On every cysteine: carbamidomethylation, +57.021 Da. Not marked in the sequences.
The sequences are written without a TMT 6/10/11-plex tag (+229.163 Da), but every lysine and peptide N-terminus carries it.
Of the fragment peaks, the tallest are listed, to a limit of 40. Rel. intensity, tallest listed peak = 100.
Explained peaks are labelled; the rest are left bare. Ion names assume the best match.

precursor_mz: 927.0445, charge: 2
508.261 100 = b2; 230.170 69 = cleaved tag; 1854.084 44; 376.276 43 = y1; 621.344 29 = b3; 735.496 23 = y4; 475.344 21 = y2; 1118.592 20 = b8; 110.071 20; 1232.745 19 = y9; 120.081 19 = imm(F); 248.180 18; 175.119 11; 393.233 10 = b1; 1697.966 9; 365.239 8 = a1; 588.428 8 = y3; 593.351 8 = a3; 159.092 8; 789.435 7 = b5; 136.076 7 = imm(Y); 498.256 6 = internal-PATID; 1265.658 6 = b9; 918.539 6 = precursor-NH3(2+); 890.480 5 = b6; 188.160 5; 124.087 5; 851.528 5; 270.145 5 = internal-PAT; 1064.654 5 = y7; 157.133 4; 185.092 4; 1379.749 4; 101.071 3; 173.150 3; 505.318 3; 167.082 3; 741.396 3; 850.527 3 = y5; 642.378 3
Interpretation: YDLPATIDFIVK
Estimated confidence: confident, 99%
Next best: none close
Formula: C83[13C]8H143N15[15N]2O23 | Monoisotopic mass: 1852.0752 Da | Backbone bonds with an ion: 10 of 11 | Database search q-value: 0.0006 | Protein match: Gastric triacylglycerol lipase (LIPF, P07098) | Organism: Homo sapiens

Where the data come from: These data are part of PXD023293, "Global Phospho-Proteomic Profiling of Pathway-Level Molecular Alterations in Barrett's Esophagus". Sample: Homo sapiens. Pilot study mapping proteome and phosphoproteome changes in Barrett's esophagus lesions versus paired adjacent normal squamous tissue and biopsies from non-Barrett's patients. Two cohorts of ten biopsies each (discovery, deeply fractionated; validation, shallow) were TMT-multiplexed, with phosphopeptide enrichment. Recorded for this sample: material: esophageal biopsy; multiplexed: Barrett's esophagus, paired adjacent normal and non-Barrett's control biopsies. Proteins were subjected to digestion with trypsin. Spectra were acquired on Q Exactive HF-X. Charge deconvolution was applied to those fragments whose charge was readable.